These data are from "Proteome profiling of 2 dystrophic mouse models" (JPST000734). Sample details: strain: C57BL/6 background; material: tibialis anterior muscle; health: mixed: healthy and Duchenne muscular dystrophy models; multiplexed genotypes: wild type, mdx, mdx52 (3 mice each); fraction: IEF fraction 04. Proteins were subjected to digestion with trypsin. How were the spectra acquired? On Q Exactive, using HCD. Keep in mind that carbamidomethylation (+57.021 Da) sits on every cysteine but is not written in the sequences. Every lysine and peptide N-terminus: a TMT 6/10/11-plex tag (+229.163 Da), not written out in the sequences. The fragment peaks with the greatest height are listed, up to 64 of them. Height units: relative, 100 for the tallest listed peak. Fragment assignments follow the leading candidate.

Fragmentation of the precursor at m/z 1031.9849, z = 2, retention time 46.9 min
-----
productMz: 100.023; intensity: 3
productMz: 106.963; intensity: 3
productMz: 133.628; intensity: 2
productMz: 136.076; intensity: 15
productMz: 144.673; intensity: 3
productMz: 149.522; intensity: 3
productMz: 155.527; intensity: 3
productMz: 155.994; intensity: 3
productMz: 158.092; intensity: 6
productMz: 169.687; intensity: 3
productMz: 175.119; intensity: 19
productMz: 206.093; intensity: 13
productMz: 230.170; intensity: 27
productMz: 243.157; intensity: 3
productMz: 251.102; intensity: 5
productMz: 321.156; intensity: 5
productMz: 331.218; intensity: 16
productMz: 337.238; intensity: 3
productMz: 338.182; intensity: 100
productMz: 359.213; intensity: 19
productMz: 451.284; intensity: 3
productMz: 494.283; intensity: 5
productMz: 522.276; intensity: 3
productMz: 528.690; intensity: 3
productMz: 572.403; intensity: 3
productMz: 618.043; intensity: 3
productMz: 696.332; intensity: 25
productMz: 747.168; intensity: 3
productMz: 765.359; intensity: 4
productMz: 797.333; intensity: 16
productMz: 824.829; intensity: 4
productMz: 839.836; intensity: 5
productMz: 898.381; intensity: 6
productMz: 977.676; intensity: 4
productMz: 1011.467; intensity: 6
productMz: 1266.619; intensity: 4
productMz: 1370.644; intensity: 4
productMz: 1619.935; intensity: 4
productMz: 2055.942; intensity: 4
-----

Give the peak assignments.
175.119 = y1, 338.182 = y2, 696.332 = y6, 359.213 = b1, 522.276 = b2, 797.333 = b4, 898.381 = b5, 1011.467 = b6, 158.092 = y1-NH3, 321.156 = y2-NH3, 331.218 = a1, 494.283 = a2, 136.076 = imm. Y, 230.170 = tag ion

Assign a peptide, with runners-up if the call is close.
EYCDTLQLDSGVDYR (99%)

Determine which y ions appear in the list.
y1, y2 and y6.

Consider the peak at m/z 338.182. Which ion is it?
m/z 338.182 is assigned as y2, that is, the last 2 residues (YR), charge 1+.

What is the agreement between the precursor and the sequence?
The deviation from the calculated m/z of 1031.9831 is +1.8 ppm.

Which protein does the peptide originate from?
AFG1-like ATPase (Afg1l, Q3V384), residues 270 to 284.